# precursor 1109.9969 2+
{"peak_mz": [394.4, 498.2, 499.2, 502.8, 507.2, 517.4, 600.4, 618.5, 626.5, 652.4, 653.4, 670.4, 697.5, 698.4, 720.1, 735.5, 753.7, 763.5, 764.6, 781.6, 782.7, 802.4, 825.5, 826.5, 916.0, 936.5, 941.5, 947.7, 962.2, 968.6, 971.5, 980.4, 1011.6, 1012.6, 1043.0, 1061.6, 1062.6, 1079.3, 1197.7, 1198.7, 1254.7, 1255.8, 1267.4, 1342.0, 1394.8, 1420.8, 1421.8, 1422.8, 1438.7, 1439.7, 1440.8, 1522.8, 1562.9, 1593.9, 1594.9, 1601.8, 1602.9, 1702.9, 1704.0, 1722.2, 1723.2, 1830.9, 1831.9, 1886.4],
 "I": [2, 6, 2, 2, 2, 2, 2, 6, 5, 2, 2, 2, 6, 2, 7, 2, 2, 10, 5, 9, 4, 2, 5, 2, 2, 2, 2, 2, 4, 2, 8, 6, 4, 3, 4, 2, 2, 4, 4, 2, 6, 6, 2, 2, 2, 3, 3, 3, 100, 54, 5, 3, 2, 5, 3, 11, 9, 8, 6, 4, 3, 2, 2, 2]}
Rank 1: FIQQTYPSGGEE(cam)QAQYC(cam)R
Estimated confidence: 0.60
Runners-up: FIQQTYPSGGE(cam)EQAQYC(cam)R, 0.30
From protein: Programmed cell death 6-interacting protein (PDCD6IP, Q8WUM4) | Location: 24-41
Fragment assignments, taking the likeliest candidate:
498.2: y3+
626.5: y4+
697.5: y5+
825.5: y6+
1011.6: y7+
1197.7: y9+
1254.7: y10+
1438.7: y12+
720.1: y12++
1601.8: y13+
1702.9: y14+
618.5: b5+
781.6: b6+
1394.8: b12+
1522.8: b13+
1593.9: b14+
1420.8: y12-H2O+
600.4: b5-H2O+
763.5: b6-H2O+
947.7: b8-H2O+
1061.6: b10-H2O+
499.2: y3+ isotope
698.4: y5+ isotope
782.7: b6+ isotope
826.5: y6+ isotope
1012.6: y7+ isotope
1198.7: y9+ isotope
1255.8: y10+ isotope
1421.8: y12-H2O+ isotope
1439.7: y12+ isotope
1594.9: b14+ isotope
1602.9: y13+ isotope

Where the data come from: Organism of origin: Homo sapiens. Recorded for this sample: strain: MDA-MB-231; material: cells; extract: avidin pulldown of biotinylated proteins. The peptides come from proteins digested with trypsin. MS used: LTQ Orbitrap Velos. The fragment scans are low resolution (about ±0.5 m/z).